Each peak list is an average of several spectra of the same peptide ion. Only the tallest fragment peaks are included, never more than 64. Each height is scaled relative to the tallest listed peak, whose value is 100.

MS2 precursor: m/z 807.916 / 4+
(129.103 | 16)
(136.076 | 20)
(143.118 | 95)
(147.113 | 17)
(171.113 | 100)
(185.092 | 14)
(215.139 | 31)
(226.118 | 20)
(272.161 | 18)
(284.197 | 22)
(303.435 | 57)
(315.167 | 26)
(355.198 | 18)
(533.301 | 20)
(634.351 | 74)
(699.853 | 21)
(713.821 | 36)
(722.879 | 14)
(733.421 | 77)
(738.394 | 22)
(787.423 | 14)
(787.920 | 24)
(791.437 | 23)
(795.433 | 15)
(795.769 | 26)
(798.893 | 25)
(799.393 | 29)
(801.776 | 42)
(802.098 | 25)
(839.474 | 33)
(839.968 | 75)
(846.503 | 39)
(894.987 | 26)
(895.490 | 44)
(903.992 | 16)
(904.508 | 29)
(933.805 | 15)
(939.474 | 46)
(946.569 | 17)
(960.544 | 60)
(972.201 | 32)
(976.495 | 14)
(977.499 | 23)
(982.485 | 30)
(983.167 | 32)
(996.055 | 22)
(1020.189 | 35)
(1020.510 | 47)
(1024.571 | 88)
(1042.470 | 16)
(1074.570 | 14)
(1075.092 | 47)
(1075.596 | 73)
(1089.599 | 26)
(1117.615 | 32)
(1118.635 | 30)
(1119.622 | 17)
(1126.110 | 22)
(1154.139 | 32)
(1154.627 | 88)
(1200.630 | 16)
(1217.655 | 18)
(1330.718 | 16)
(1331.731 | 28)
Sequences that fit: {"AVIESENSAERDQLLENLQEGMEVKGIVK": 0.90}
Order not shown by the fragments: A1-V2, S5-L15, E16-N17, G21-V28
Peak assignments: y1-H2O 129.103, a2 143.118, y1 147.113, b2 171.113, b3 284.197, y14 2+ 787.423, y14 2+ iso1 787.920, y25 3+ 939.474, y9 960.544, y26 3+ 982.485, y27 3+ 1020.189, y27 3+ iso1 1020.510, y10 1089.599, y11-NH3 1200.630, y11 1217.655, y12 1330.718

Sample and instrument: This sample is of Escherichia coli origin. Peptides were fragmented with HCD.